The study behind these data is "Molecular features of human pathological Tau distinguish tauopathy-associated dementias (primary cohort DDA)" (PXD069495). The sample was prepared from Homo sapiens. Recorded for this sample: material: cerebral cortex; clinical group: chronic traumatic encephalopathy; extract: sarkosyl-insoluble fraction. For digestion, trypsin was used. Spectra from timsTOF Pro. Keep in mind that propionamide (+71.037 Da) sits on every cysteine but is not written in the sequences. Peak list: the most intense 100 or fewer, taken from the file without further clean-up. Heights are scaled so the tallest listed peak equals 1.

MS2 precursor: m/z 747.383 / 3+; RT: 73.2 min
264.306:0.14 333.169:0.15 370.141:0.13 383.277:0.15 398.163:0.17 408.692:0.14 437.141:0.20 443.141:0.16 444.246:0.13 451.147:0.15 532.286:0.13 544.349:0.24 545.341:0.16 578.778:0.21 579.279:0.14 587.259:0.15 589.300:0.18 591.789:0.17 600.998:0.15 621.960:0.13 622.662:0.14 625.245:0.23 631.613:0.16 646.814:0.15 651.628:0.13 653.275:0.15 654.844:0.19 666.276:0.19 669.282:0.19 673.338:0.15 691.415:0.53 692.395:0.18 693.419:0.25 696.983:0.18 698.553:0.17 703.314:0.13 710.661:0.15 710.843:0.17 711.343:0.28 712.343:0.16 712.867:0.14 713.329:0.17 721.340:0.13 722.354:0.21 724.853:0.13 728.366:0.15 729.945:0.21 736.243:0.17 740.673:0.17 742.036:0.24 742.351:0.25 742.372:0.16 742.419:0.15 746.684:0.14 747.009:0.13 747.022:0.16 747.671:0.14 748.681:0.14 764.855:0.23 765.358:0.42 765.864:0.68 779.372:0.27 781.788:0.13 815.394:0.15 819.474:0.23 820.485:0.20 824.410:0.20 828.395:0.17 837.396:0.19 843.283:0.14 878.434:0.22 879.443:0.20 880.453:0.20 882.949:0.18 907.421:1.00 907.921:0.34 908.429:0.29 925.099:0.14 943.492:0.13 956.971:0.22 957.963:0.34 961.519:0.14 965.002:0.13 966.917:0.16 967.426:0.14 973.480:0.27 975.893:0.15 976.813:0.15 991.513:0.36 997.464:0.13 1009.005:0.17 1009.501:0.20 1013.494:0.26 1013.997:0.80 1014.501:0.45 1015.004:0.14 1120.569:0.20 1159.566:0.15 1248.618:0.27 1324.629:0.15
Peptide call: LTIVDAVGFGDQINKDESYR
Estimated probability: 80%
Alternative assignments: another sequence or form (20%)
Precursor neutral mass: 2239.127 Da
Peaks accounted for: 669.282 y(5), 1324.629 y(11), 764.855 y(13)(2+), 907.421 y(16)(2+), 956.971 y(17)(2+), 1013.494 y(18)(2+), 779.372 y(6)-18, 1120.569 precursor(2+), 907.921 y(16)(2+) iso1, 908.429 y(16)(2+) iso2